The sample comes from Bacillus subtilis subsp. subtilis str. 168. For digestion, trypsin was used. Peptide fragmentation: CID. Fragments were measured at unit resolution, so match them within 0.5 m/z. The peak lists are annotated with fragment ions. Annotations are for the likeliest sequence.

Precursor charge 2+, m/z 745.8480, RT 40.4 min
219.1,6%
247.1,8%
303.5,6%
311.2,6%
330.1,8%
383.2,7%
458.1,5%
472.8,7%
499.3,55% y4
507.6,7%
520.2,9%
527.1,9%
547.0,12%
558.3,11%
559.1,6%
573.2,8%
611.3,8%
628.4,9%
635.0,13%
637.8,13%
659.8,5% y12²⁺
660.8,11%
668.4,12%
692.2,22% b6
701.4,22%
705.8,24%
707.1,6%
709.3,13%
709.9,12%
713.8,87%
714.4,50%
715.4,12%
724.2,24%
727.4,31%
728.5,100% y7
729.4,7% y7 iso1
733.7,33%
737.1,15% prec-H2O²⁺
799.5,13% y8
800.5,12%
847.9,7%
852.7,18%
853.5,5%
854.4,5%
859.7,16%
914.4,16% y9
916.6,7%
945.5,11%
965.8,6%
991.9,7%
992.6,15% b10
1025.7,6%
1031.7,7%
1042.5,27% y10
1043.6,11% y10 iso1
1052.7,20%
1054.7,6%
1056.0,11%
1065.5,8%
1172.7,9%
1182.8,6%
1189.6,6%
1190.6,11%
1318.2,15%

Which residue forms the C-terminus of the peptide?
The residue is arginine (R).

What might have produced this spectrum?
1. TAFEQDAGGDPVQR - 99%

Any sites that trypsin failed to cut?
Missed sites: 0.